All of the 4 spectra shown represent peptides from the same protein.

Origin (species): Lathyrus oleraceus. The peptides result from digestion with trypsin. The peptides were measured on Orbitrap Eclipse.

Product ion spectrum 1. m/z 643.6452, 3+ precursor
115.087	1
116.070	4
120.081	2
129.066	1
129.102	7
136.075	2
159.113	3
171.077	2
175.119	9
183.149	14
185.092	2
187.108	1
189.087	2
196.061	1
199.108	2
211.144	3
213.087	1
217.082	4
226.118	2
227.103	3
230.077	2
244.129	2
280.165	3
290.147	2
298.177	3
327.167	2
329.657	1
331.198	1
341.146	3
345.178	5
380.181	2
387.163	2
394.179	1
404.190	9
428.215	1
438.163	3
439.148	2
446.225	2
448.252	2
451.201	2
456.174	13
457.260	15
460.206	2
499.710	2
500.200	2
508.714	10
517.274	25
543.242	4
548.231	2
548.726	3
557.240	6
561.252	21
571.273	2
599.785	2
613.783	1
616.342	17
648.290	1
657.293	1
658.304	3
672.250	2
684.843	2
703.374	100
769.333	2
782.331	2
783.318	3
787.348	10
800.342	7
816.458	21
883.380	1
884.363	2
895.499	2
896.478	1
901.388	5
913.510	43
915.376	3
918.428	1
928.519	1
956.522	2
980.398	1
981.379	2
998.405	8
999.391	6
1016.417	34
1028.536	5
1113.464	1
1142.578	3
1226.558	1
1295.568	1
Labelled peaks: internal SV-CO 159.113, y1 175.119, internal PI-CO 183.149, internal DP-CO 185.092, internal SV 187.108, a2 189.087, internal PE-CO 199.108, internal PI 211.144, internal DP 213.087, b2 217.082, internal PE 227.103, internal ND 230.077, internal DK 244.129, internal PIS-H2O 280.165, y2 290.147, internal PIS 298.177, b3-H2O 327.167, b6++ 329.657, internal PEN 341.146, b3 345.178, y3-NH3 387.163, b7++ 394.179, y3 404.190, b4-H2O 428.215, b4 446.225, y8-H2O++ 448.252, b8++ 451.201, internal DPEN 456.174, y8++ 457.260, internal DKTD 460.206, b9-H2O++ 499.710, b9-NH3++ 500.200, b9++ 508.714, y4 517.274, b5-H2O 543.242, b10-H2O++ 548.231, b10-NH3++ 548.726, b10++ 557.240, b5 561.252, b11++ 613.783, y5 616.342, b12-H2O++ 648.290, b12++ 657.293, b6 658.304, y12++ 684.843, y6 703.374, b7-H2O 769.333, b7 787.348, y7 816.458, b8-H2O 883.380, b8-NH3 884.363, y8-H2O 895.499, y8-NH3 896.478, b8 901.388, y8 913.510, b9-H2O 998.405, b9-NH3 999.391, b9 1016.417, y9 1028.536, b10 1113.464, y10 1142.578, b11 1226.558, b12-H2O 1295.568
Assignment: TDKTDPENDPISVLNDR
Est. probability: 0.99

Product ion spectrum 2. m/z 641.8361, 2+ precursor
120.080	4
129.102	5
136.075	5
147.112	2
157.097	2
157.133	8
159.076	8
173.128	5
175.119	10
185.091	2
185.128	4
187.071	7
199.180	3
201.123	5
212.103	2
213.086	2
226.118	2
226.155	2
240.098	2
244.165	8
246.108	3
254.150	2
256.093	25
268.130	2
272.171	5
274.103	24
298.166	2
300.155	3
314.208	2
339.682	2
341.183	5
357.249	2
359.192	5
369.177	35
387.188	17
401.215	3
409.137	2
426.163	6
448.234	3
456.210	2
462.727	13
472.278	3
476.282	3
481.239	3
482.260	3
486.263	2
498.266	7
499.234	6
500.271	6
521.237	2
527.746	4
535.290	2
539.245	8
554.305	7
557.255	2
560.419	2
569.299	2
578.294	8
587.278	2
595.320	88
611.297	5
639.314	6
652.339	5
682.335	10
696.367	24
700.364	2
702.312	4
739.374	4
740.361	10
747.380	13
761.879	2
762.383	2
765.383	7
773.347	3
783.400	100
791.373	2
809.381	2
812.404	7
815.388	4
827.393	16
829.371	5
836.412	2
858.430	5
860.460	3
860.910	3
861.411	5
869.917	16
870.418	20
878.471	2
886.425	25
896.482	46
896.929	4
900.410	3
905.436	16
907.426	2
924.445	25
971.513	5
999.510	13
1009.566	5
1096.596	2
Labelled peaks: a2 159.076, internal SL-CO 173.128, y1 175.119, b2 187.071, internal SL 201.123, a3 246.108, b3-H2O 256.093, b3 274.103, internal SLI 314.208, y6-H2O++ 339.682, a4 359.192, b4-H2O 369.177, b4 387.188, y3 401.215, a5 472.278, y4-NH3 481.239, b5-H2O 482.260, y4 498.266, b5 500.271, y5-NH3 578.294, y5 595.320, y6 696.367, y7-H2O 765.383, y7 783.400, y8-H2O 878.471, y8 896.482, y9 1009.566, y10 1096.596
Assignment: DASLISTPPPER
Est. probability: 0.99

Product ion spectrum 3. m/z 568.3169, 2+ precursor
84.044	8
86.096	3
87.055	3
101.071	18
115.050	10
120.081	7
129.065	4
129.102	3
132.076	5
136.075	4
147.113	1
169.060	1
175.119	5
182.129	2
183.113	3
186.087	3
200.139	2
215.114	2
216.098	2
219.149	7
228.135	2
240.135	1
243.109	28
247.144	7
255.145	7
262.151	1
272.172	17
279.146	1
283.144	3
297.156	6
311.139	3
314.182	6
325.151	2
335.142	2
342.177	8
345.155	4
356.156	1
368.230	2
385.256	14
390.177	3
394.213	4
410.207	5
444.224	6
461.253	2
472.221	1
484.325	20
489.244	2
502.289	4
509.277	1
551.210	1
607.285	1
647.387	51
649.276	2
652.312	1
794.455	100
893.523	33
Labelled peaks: Q-NH3 immonium 84.044, L/I immonium 86.096, a2 87.055, Q immonium 101.071, b2 115.050, F immonium 120.081, Y immonium 136.075, y1 175.119, internal GQ 186.087, internal QV-CO 200.139, a3 215.114, internal VF-CO 219.149, internal QV 228.135, b3 243.109, internal VF 247.144, y2-NH3 255.145, y2 272.172, internal FY-CO 283.144, internal FY 311.139, a4 314.182, b4-NH3 325.151, b4 342.177, y3-NH3 368.230, y3 385.256, internal VFY 410.207, a5 461.253, b5-NH3 472.221, y4 484.325, b5 489.244, internal VFYV 509.277, y5 647.387, b6 652.312, y6 794.455, y7 893.523
Assignment: GGQVFYVLPR
Est. probability: 0.99

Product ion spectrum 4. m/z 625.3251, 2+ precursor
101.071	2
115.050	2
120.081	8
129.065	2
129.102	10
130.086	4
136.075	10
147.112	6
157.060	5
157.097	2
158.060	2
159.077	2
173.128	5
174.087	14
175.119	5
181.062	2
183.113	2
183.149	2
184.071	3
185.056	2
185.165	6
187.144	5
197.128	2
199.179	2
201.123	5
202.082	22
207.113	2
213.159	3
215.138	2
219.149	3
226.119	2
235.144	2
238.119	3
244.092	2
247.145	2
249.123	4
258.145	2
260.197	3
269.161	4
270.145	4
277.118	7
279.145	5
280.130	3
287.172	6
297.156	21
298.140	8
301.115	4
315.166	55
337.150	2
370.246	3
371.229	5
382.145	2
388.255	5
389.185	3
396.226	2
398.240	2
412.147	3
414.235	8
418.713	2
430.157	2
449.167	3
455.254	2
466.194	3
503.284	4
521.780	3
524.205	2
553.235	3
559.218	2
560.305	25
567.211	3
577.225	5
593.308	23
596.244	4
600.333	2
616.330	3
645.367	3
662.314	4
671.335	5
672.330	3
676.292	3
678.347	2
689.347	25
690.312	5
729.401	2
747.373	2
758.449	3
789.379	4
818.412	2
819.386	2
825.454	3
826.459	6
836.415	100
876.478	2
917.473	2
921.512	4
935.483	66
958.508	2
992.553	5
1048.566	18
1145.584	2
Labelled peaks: Q immonium 101.071, F immonium 120.081, y1-H2O 129.102, y1-NH3 130.086, y1 147.112, internal SL-CO 173.128, a2 174.087, internal SL-H2O 183.113, b2-H2O 184.071, b2-NH3 185.056, internal LV-CO 185.165, internal SL 201.123, b2 202.082, internal LV 213.159, internal VF-CO 219.149, internal DQ 244.092, internal VF 247.145, internal FE-CO 249.123, y2 260.197, internal FE 277.118, a3 287.172, b3-H2O 297.156, b3-NH3 298.140, internal GDQ 301.115, b3 315.166, y3-H2O 370.246, y3-NH3 371.229, y3 388.255, b4-H2O 396.226, b4 414.235, y7++ 418.713, internal EGDQ 430.157, internal FEGD 449.167, y4 503.284, y5 560.305, y6-H2O 671.335, b6-H2O 672.330, y6 689.347, b7 747.373, y7-H2O 818.412, y7-NH3 819.386, y7 836.415, y8-H2O 917.473, y8 935.483, y9 1048.566
Assignment: NSLVFEGDQIK
Est. probability: 0.99

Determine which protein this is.
Uncharacterized protein (KIW84_033081, A0A9D4XV02, Pisum sativum).

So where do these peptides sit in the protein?
TDKTDPENDPISVLNDR (69-85), DASLISTPPPER (444-455), GGQVFYVLPR (481-490), NSLVFEGDQIK (781-791).

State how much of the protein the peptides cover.
50 of 831 residues; coverage 6%.